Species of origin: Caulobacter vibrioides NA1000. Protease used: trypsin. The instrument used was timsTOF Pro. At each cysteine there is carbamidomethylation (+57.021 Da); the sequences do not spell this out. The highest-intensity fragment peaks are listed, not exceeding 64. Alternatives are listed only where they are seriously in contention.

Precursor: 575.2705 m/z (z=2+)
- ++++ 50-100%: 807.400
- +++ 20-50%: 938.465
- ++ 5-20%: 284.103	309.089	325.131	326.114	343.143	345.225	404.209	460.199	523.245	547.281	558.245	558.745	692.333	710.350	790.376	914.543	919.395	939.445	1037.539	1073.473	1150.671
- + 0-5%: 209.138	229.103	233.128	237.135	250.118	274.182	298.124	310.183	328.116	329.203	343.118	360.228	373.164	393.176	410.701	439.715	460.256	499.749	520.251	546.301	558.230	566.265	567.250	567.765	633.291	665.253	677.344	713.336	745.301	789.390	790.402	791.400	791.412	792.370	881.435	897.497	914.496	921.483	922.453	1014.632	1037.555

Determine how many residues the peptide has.
Peptide length = 10 residues.

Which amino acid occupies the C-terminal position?
Arginine, i.e. R.

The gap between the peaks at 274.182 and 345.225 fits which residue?
The distance between the peaks is 71.043, which fits the residue mass of alanine (A), 71.037.

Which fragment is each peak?
274.182	y2 +VR
345.225	y3 +A
460.256	y4 +D
547.281	y5 +S
710.350	y6 +Y
807.400	y7 +P
404.209	y7^2+
343.143	b3 +NPM
692.333	y6-H2O
789.390	y7-H2O
790.376	y7-NH3
325.131	b3-H2O
326.114	b3-NH3
566.265	precursor-H2O^2+
229.103	PM internal
633.291	PYSDAV internal

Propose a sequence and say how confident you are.
NPMPYSDAVR
Probability correct: 99%

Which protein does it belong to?
Feruloyl-CoA synthetase (CCNA_00395, A0A0H3C4G9), residues 34 to 43.